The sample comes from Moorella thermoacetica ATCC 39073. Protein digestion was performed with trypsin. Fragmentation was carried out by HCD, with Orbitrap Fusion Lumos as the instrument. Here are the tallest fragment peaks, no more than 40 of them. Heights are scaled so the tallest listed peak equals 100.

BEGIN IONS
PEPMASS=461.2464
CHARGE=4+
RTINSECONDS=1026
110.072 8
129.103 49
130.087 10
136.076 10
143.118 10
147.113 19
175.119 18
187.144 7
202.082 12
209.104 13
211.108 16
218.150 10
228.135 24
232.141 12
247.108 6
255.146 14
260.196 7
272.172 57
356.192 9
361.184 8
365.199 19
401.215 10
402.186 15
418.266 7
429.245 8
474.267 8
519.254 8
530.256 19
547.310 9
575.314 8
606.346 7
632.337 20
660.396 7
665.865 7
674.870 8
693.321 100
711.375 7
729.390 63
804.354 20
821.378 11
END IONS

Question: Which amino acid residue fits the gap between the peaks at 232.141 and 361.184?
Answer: The residue mass of glutamate (E) is 129.043, which matches the gap of 129.043.

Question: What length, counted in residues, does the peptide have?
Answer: The peptide is 18 residues long.

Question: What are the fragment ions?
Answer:
  175.12 y1
  232.14 y2
  361.18 y3
  474.27 y4
  575.31 y5
  632.34 y6
  729.39 y7
  365.20 y7^2+
  429.25 y8^2+
  606.35 y12^2+
  674.87 y13^2+
  711.38 y7-H2O
  356.19 y7-H2O^2+
  547.31 y11-NH3^2+
  665.87 y13-H2O^2+
  110.07 imm H

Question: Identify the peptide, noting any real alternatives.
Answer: DGIAHHTGPVKPGTLEGR, near certain
Likely co-fragmented peptide: VQYEEPR/2 at m/z 460.73, with b2 228.14, y2 272.17, y3 401.22, y4 530.26, y5 693.32, y6 821.38